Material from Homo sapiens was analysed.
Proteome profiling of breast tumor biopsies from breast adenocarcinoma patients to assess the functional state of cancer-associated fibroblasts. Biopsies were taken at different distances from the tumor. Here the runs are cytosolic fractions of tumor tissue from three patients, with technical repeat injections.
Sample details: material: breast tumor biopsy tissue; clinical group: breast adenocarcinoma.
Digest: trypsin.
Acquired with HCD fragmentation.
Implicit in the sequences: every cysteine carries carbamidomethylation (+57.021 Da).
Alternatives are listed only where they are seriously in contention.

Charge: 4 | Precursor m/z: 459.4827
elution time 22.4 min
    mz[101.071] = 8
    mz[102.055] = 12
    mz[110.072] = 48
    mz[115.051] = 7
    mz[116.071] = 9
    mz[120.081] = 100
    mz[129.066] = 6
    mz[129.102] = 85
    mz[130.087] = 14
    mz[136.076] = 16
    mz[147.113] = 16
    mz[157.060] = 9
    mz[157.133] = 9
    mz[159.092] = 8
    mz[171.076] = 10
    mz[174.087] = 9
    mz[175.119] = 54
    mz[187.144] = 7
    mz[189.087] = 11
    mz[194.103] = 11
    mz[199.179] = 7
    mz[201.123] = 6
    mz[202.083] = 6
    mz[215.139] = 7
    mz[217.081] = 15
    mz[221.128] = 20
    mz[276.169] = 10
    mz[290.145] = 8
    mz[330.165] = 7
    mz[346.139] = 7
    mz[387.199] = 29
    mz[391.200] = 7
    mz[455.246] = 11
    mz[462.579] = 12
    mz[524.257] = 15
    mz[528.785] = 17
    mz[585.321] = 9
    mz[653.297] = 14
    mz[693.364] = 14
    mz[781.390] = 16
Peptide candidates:
1. NSTFSEIFKKEHPDR - 0.99
Mods: none
Elemental formula: C81H123N23O26
Protein: Transketolase (TKT, P29401)
Position in protein: 344-358
Taxon: Homo sapiens
Observed mass: 1833.902 Da
Peak identities: 120.081 (imm F), 175.119 (y1), 110.072 (imm H), 387.199 (y3), 528.785 (y8^2), 781.390 (y6), 524.257 (y4), 217.081 (int. SE), 653.297 (y5), 693.364 (y11^2), 102.055 (imm E), 462.579 (y11^3), 194.103 (y3^2), 455.246 (y7^2), 189.087 (int. ST), 171.076 (int. ST-H2O), 276.169 (int. FK), 585.321 (y9^2), 174.087 (a2), 290.145 (y2), 391.200 (y6^2), 330.165 (int. SEI), 202.083 (b2)